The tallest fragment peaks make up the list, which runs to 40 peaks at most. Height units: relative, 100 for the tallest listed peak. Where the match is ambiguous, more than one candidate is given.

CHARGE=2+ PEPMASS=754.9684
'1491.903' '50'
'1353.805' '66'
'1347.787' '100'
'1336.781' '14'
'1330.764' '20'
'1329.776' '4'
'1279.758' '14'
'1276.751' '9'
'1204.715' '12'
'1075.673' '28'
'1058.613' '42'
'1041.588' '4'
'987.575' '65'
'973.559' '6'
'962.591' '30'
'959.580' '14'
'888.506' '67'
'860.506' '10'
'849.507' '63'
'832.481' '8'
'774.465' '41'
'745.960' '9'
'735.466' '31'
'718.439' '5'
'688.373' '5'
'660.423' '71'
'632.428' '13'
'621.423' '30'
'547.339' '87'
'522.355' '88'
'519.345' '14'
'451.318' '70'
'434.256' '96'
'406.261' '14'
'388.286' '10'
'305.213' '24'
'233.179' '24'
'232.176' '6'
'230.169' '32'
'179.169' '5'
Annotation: intact tag = 305.213, a1 = 406.261, b1 = 434.256, y1 = 451.318, a2 = 519.345, y2 = 522.355, b2 = 547.339, y3 = 621.423, a3 = 632.428, b3 = 660.423, y4-NH3 = 718.439, y4 = 735.466, precursor-H2O 2+ = 745.960, b4 = 774.465, y5-NH3 = 832.481, y5 = 849.507, b5 = 888.506, a6 = 959.580, y6 = 962.591, b6 = 987.575, b7-NH3 = 1041.588, b7 = 1058.613, y7 = 1075.673
Candidate: [TMTpro]-ELINNVAK[TMTpro]
Estimated confidence: almost certain
Elemental formula: C55[13C]14H119N13[15N]4O19; Precursor mass error: +0.2 ppm; Share of listed intensity explained: 70%; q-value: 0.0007; Protein: ATP synthase F(1) complex catalytic subunit beta, mitochondrial (Atp5f1b, P56480); Location: 218-225; Protein's organism: Mus musculus; Neutral mass: 1507.922 Da; Cleavage: one end was not made by the enzyme

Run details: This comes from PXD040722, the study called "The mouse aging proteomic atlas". Taxonomy: Mus musculus. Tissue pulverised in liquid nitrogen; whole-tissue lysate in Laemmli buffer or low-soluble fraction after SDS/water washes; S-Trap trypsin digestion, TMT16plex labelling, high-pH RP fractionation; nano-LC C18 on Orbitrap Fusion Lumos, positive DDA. Proteins were digested with trypsin. Recorded on Orbitrap Fusion Lumos.